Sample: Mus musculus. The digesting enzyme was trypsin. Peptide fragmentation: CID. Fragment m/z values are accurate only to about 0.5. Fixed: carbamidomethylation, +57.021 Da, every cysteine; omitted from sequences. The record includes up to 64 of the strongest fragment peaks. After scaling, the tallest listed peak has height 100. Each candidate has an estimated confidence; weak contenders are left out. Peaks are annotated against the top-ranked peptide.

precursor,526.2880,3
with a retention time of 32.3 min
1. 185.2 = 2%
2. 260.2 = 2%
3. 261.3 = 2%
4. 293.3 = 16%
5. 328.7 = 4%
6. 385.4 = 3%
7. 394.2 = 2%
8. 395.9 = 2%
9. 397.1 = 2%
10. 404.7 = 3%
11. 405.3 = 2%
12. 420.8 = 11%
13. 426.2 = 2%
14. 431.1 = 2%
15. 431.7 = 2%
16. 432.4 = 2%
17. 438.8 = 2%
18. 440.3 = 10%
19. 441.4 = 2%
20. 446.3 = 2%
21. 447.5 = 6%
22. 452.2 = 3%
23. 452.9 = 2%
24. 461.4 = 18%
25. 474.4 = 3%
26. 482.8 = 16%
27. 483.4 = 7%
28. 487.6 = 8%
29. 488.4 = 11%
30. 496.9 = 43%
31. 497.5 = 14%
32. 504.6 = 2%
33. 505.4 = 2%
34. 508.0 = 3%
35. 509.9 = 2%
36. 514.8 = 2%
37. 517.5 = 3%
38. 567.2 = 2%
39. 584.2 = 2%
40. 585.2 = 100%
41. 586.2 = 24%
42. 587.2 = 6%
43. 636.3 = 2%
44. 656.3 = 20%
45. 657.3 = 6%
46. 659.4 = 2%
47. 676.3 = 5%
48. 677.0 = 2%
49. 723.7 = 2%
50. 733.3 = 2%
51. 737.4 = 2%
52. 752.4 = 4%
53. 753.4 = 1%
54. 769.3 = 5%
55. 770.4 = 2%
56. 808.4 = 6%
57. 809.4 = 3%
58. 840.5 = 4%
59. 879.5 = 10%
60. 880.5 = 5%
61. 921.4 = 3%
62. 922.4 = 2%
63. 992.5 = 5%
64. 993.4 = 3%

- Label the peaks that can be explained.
  585.2 = y5, 293.3 = y5++, 656.3 = y6 +A, 328.7 = y6++, 769.3 = y7 +L, 385.4 = y7++, 840.5 = y8 +A, 420.8 = y8++, 440.3 = y12+++, 482.8 = y13+++ +Q, 636.3 = b5, 737.4 = b6 +T, 808.4 = b7 +A, 404.7 = b7++, 921.4 = b8 +L, 461.4 = b8++, 992.5 = b9 +A, 496.9 = b9++, 752.4 = y7-NH3, 452.2 = b8-H2O++, 487.6 = b9-H2O++, 586.2 = y5 13C, 657.3 = y6 13C, 753.4 = y7-NH3 13C, 770.4 = y7 13C, 809.4 = b7 13C, 993.4 = b9 13C

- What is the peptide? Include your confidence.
  MQK(+6.02)EITALAPSTM(+15.99)K(+6.02)
Assignment confidence: 0.85
Other candidates: MQK(+6.02)EITALAP(+15.99)STMK(+6.02) (0.10)
The site of the modification is ambiguous.

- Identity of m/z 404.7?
  m/z 404.7, ion b7++, the first 7 residues (MQKEITA), charge 2+.

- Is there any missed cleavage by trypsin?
  No, none.

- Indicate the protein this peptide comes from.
  Actin, cytoplasmic 2 (Actg1, P63260), residues 313 to 326; it is shared, with other genes numbering 5.

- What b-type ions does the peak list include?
  b5, b6, b7, b8 and b9.